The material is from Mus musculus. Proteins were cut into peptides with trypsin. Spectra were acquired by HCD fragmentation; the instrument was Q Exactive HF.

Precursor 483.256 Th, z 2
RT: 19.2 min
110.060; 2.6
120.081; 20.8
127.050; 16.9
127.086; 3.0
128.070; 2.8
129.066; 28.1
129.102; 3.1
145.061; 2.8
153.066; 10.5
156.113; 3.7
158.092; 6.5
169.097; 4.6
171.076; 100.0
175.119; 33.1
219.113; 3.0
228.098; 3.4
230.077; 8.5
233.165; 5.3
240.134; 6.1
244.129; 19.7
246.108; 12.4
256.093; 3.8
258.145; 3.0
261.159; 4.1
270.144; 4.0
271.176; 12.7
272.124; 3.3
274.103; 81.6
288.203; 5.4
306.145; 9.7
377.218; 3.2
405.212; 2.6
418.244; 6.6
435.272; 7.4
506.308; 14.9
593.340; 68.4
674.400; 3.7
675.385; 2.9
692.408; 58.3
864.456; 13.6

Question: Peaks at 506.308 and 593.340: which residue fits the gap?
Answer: Measured gap 87.032 versus residue mass 87.032: a match to serine (S).

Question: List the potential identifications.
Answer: {"TD(+57.02)VSAFLR": "highly likely"}

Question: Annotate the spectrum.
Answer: 120.081 -> imm. F; 158.092 -> y1-NH3; 175.119 -> y1; 219.113 -> AF internal; 233.165 -> FL-CO internal; 240.134 -> VSA-H2O internal; 244.129 -> D(+57.02)V-CO internal; 246.108 -> a2; 256.093 -> b2-H2O; 258.145 -> VSA internal; 261.159 -> FL internal; 271.176 -> y2-NH3; 272.124 -> D(+57.02)V internal; 274.103 -> b2; 288.203 -> y2; 306.145 -> SAF internal; 405.212 -> VSAF internal; 418.244 -> y3-NH3; 435.272 -> y3; 506.308 -> y4; 593.340 -> y5; 674.400 -> y6-H2O; 675.385 -> y6-NH3; 692.408 -> y6; 864.456 -> y7

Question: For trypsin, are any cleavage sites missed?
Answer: Zero.

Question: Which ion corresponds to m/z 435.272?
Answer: You are looking at y3 at m/z 435.272, which corresponds to the last 3 residues (FLR), charge 1+.

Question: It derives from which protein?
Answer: NACHT, LRR and PYD domains-containing protein 3 (Nlrp3, Q8R4B8), residues 493 to 500.

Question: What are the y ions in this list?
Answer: y1, y2, y3, y4, y5, y6 and y7.